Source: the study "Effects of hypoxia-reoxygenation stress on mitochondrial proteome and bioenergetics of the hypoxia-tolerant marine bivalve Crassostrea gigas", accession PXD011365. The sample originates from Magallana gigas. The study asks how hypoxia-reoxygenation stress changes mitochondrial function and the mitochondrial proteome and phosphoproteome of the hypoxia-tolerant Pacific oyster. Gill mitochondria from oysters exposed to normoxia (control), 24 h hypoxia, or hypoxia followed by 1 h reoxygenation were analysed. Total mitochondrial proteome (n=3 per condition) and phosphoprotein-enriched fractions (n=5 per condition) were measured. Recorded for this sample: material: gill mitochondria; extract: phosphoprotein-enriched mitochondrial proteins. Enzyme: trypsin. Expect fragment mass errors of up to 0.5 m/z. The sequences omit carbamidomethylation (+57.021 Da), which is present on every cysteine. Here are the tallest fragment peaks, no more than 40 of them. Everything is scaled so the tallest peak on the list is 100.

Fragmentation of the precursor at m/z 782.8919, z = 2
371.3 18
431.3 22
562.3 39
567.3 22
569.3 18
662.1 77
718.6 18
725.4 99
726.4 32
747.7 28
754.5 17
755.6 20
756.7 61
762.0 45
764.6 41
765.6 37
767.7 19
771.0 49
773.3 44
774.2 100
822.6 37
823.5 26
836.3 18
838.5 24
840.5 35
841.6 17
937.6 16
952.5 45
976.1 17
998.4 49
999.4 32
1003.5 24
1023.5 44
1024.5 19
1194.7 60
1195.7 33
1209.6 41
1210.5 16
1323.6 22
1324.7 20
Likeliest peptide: ELIGEANIYMANAR
Confidence: 99%
Modified residues: none; Molecular formula: C67H109N19O22S; Error: -1.5 ppm; Intensity explained: 47%; Bonds covered: 9 of 13
Marked peaks: 431.3 = y4; 562.3 = y5 +M; 725.4 = y6 +Y; 838.5 = y7 +I; 952.5 = y8 +N; 1023.5 = y9 +A; 1209.6 = y11 +GE; 662.1 = y12^2 +I; 718.6 = y13^2 +L; 840.5 = b8; 1003.5 = b9 +Y; 774.2 = p-H2O^2; 726.4 = y6 13C; 841.6 = b8 13C; 1024.5 = y9 13C; 1210.5 = y11 13C